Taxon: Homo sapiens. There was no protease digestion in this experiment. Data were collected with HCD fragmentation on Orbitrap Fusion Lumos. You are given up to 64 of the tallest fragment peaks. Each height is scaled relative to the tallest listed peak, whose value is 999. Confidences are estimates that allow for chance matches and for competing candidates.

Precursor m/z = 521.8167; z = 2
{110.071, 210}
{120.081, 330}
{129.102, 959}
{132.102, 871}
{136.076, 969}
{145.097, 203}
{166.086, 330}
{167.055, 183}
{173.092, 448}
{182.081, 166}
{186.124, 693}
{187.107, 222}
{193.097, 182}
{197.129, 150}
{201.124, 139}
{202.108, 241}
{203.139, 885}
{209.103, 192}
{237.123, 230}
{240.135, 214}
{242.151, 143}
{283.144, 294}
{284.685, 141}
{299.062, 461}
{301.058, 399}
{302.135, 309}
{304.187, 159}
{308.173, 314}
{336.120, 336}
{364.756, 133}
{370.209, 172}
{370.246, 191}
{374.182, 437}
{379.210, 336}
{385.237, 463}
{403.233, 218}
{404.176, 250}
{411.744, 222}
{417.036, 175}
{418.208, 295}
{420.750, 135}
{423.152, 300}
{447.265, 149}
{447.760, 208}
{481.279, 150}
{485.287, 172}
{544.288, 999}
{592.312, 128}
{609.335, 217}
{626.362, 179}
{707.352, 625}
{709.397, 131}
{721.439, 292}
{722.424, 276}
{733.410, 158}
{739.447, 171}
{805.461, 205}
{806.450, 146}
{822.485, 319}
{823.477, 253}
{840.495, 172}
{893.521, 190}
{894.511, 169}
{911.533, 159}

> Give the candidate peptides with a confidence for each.
1. QKIQQLTAL - confident

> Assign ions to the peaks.
132.102 y1
203.139 y2
240.135 b2-NH3
304.187 y3
370.209 internal-IQQ
370.246 b3
411.744 b7-H2O++
420.750 b7++
447.265 b8-H2O++
447.760 b8-NH3++
481.279 b4-NH3
609.335 b5-NH3
626.362 b5
721.439 b6-H2O
722.424 b6-NH3
739.447 b6
822.485 b7-H2O
840.495 b7
893.521 b8-H2O
894.511 b8-NH3
911.533 b8

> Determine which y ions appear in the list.
y1, y2 and y3.

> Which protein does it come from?
Prefoldin subunit 5 (PFDN5, Q99471), residues 137 to 145.

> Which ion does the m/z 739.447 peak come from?
The peak at m/z 739.447 belongs to b6, i.e. the first 6 residues (QKIQQL), charge 1+.